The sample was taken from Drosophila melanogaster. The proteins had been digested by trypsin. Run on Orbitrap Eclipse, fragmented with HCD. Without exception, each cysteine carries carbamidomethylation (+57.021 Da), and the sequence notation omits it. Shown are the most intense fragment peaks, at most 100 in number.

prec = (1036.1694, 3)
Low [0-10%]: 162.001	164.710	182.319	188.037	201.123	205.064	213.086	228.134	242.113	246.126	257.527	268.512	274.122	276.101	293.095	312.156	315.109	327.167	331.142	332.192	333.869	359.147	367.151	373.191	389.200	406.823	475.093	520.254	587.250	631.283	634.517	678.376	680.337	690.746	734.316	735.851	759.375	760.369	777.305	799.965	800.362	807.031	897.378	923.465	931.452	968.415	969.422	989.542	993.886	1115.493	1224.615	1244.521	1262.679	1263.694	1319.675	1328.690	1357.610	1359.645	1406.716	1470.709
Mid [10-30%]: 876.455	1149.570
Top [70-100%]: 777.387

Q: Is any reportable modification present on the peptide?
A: Yes: oxidation on M2.

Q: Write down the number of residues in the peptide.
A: Its length is 29 residues.

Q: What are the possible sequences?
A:
  GM[Oxidation]APDVFYAFELLETSGICIVPGSGFGQK (prob. 99%)

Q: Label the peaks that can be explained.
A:
205.06: b2
213.09: internal-PD
242.11: internal-PGS
246.13: internal-IC-CO
274.12: internal-IC
276.10: b3
312.16: y6(2+)
331.14: internal-GIC
332.19: y3
373.19: internal-CIV
389.20: y8(2+)
587.25: b6
680.34: y7
734.32: b7
759.38: y8-H2O
760.37: y8-NH3
777.39: y8
876.46: y9
897.38: b8
923.47: y18-NH3(2+)
968.42: b9
989.54: y10
1115.49: b10
1149.57: y11
1244.52: b11
1319.68: y13
1357.61: b12
1406.72: y14
1470.71: b13

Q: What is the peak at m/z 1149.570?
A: m/z 1149.570 corresponds to y11, i.e. the last 11 residues (CIVPGSGFGQK), charge 1+.

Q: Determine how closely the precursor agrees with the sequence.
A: Theoretical m/z 1036.1682; mass error +1.2 ppm.

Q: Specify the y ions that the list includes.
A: y3, y6, y7, y8, y9, y10, y11, y13 and y14.